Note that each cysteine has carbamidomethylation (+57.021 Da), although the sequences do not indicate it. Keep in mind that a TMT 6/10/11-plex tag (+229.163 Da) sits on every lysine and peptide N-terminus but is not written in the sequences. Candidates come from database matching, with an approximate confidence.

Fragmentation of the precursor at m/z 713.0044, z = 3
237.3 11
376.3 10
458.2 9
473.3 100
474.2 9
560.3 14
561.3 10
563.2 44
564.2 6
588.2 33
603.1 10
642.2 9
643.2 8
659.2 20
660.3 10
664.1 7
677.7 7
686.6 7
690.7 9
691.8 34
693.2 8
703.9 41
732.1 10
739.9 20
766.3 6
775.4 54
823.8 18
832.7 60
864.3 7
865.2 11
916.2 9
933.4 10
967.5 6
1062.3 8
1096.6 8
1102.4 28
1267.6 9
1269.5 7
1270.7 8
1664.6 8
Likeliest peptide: DSMPTATEGDDEADPK
Chance of being right: 99%
PTMs: only the fixed ones; Formula: C82[13C]8H143N19[15N]2O36S; Calculated monoisotopic mass: 2135.9934 Da; Precursor mass error: -1.0 ppm; Intensity explained: 61%; Backbone bonds with an ion: 8 of 15; Protein's organism: Mus musculus; Measured neutral mass: 2135.991 Da; Order not fixed by the main ion series: D1-M3, P4-T7, D10-E12
Interpreted peaks:
237.3 11 [y2^2]
376.3 10 [y1]
458.2 9 [?]
473.3 100 [y2]
474.2 9 [y2 isotope]
560.3 14 [b9^2]
561.3 10 [?]
563.2 44 [b3]
564.2 6 [b3 isotope]
588.2 33 [y3]
603.1 10 [y9^2]
642.2 9 [b4-H2O or y4-NH3]
643.2 8 [?]
659.2 20 [y4]
660.3 10 [?]
664.1 7 [?]
677.7 7 [?]
686.6 7 [?]
690.7 9 [?]
691.8 34 [?]
693.2 8 [?]
703.9 41 [?]
732.1 10 [?]
739.9 20 [?]
766.3 6 [b13-H2O^2]
775.4 54 [b13^2]
823.8 18 [b14-H2O^2]
832.7 60 [b14^2]
864.3 7 [?]
865.2 11 [?]
916.2 9 [?]
933.4 10 [b7]
967.5 6 [?]
1062.3 8 [b8]
1096.6 8 [?]
1102.4 28 [?]
1267.6 9 [?]
1269.5 7 [?]
1270.7 8 [?]
1664.6 8 [b14]

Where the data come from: The biological source of the sample is Mus musculus. Proteins were cut into peptides with trypsin. Fragmentation type: CID. Low-resolution MS/MS; allow 0.5 m/z on fragment masses.